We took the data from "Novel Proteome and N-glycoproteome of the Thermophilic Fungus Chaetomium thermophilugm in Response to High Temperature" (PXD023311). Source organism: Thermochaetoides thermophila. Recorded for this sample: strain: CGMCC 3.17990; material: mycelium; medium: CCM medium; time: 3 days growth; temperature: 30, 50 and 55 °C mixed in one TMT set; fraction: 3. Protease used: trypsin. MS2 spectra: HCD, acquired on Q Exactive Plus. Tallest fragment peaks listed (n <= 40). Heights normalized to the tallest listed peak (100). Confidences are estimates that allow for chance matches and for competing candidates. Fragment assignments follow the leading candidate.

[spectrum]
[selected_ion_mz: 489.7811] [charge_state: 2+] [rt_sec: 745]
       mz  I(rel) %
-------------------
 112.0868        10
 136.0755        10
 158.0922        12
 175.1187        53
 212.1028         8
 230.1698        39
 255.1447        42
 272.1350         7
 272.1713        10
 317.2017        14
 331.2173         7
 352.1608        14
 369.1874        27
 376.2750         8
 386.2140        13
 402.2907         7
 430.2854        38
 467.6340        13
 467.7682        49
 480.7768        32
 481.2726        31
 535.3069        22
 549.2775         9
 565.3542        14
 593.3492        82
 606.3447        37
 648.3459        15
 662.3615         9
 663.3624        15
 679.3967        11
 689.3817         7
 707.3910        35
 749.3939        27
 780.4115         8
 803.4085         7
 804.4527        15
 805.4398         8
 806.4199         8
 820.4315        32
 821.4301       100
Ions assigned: 112.0868 (Imm-R-NH3); 158.0922 (y1-NH3); 175.1187 (y1); 230.1698 (tag ion); 255.1447 (y2-NH3); 272.1713 (y2); 331.2173 (b1); 480.7768 (precursor-H2O++); 481.2726 (precursor-NH3++); 535.3069 (b3); 606.3447 (b4); 648.3459 (y6); 679.3967 (a5); 689.3817 (b5-H2O); 707.3910 (b5)
Rank 1: [+229.1629]-TGFATPR, 99%
Modifications: a TMT 6/10/11-plex tag on the N-terminus
Chemical formula: C41[13C]4H72N11[15N]O12
Monoisotopic mass: 977.5497 Da
Mass error: -2.1 ppm
Matched intensity: 40%
Bond coverage: 5 of 6
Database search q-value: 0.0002
Source protein: Letm1 RBD domain-containing protein (CTHT_0073430, G0SHU7)
Location: 506-512
Organism: Chaetomium thermophilum
Measured neutral mass: 977.548 Da
Order not shown by the fragments: G2-F3